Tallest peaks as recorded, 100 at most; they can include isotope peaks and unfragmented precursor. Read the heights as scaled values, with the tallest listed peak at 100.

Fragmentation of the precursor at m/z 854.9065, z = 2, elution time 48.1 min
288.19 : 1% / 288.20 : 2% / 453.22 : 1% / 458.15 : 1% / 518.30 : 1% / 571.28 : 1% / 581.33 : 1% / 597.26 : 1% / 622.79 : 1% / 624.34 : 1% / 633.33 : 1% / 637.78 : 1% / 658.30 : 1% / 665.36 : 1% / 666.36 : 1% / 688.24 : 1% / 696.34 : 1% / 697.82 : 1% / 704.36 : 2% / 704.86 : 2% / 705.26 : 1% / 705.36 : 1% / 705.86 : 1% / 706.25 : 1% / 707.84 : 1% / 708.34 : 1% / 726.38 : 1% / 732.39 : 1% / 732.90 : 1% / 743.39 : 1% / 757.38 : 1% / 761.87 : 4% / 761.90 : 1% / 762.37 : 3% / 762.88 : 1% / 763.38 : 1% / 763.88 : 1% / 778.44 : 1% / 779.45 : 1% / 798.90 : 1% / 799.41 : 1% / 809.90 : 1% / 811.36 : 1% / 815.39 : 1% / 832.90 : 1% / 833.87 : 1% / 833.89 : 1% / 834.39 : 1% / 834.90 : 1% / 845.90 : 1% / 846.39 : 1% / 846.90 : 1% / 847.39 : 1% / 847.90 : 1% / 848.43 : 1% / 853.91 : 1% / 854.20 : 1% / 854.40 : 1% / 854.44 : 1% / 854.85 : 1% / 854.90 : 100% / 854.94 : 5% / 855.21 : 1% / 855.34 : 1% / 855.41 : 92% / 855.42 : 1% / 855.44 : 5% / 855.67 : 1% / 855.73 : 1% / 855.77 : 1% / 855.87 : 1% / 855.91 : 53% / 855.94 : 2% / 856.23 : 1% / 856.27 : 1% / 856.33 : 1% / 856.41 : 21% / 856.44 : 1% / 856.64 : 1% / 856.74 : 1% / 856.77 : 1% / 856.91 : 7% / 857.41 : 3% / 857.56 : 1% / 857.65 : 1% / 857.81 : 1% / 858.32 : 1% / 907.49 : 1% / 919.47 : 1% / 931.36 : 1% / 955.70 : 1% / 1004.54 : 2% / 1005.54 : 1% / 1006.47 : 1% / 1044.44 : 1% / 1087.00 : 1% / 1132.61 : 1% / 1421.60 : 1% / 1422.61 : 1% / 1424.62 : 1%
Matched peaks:
* 288.20 = y2 +LR
* 518.30 = y4 +TE
* 665.36 = y5 +F
* 778.44 = y6 +I
* 907.49 = y7 +E
* 1004.54 = y8 +P
* 624.34 = y10^2+ +SR
* 704.36 = y11^2+ +C[Carbamidomethyl]
* 761.87 = y12^2+ +D
* 705.26 = b6
* 931.36 = b8 +PE
* 1044.44 = b9 +I
* 1421.60 = b12 +FTE
* 688.24 = b6-NH3
* 637.78 = b11-H2O^2+
* 845.90 = precursor-H2O^2+
* 854.90 = precursor^2+
* 704.86 = y11^2+ 13C
* 705.36 = y11^2+ 13C2
* 705.86 = y11^2+ 13C3
* 762.37 = y12^2+ 13C
* 762.88 = y12^2+ 13C2
* 763.38 = y12^2+ 13C3
* 779.45 = y6 13C
* 1005.54 = y8 13C
* 1422.61 = b12 13C
ID: ADDC[Carbamidomethyl]SRPEIFTELR, high
Formula: C71H113N21O26S
Calculated mass: 1707.7886 Da
Precursor error: +5.7 ppm
Matched intensity: 37%

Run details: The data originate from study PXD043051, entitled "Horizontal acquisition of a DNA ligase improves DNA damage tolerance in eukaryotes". In terms of species, the sample is from Adineta vaga. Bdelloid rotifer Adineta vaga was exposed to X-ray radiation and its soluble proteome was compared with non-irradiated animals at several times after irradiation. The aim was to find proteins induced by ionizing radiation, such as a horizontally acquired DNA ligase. Experimental condition: material: whole animal soluble protein extract. Digestion protease: trypsin. Measured on timsTOF Pro.